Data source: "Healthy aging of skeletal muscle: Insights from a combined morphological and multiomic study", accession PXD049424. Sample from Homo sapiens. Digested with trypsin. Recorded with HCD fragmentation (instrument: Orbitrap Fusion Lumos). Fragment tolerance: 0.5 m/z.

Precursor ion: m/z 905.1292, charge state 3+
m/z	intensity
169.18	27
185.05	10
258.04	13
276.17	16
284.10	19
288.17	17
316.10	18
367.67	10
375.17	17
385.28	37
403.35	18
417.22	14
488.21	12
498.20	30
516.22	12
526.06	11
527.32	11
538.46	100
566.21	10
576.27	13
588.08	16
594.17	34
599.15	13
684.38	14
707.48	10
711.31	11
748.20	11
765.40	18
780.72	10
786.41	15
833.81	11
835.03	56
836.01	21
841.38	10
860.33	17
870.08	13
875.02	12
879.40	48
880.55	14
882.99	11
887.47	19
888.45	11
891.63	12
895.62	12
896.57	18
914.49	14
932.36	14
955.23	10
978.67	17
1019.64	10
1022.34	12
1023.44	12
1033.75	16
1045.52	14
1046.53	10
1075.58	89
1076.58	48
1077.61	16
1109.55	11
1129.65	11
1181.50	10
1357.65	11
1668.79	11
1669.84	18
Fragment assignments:
m/z 276.17: y2
m/z 375.17: y3
m/z 488.21: y4
m/z 765.40: y6
m/z 879.40: y7
m/z 978.67: y8
m/z 1075.58: y9
m/z 538.46: y9++
m/z 1357.65: y13
m/z 786.41: y15++
m/z 1668.79: y16
m/z 835.03: y16++
m/z 891.63: y17++
m/z 403.35: b4
m/z 516.22: b5
m/z 932.36: b8
m/z 1045.52: b9
m/z 1129.65: y10-NH3
m/z 185.05: b2-H2O
m/z 284.10: b3-H2O
m/z 385.28: b4-H2O
m/z 498.20: b5-H2O
m/z 914.49: b8-H2O
m/z 880.55: y7 13C
m/z 1046.53: b9 13C
m/z 1076.58: y9 13C
Match: DSVTITWEIPTID(-18.01)GGAPVNNYIVEK [60%]; else DSVTITWEIPT(-18.01)IDGGAPVNNYIVEK [25%]; else something unlisted [15%]
The site of the modification is ambiguous.
Protein: Titin (TTN, Q8WZ42); Residues: 30479-30503; Species: Homo sapiens; Precursor neutral mass: 2712.366 Da